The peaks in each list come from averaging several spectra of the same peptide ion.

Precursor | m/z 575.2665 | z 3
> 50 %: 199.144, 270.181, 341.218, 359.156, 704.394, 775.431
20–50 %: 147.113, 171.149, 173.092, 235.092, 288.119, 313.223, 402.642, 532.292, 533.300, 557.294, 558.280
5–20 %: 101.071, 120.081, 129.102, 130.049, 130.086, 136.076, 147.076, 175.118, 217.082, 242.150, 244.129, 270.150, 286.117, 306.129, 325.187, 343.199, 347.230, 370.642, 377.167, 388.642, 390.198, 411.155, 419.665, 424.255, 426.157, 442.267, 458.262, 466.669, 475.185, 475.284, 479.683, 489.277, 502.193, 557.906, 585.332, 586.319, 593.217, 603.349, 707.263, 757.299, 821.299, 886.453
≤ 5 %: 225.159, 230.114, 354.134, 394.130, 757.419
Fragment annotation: 147.113: y1 +K, 347.230: y3 +SL, 475.284: y4 +Q, 603.349: y5 +Q, 704.394: y6 +T, 775.431: y7 +A, 593.217: b4, 707.263: b5 +N, 354.134: b5^2, 821.299: b6 +N, 411.155: b6^2, 475.185: b7^2 +Q, 129.102: y1-H2O, 130.086: y1-NH3, 458.262: y4-NH3, 585.332: y5-H2O, 586.319: y5-NH3, 757.419: y7-H2O, 757.299: b6-CH4SO, 402.642: b6-NH3^2, 466.669: b7-NH3^2, 502.193: b8-NH3^2, 101.071: immonium Q
Hits:
1. M(+15.99)REC(+57.02)NNQATQQSLK [confident]
Calculated mass: 1722.7778 Da
Explained intensity: 31%
Bond coverage: 9 of 13
Protein's organism: Escherichia coli
Residues the ladder does not order: M1-C4, S12-L13

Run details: Species: Escherichia coli. The technique used to fragment the peptides was HCD.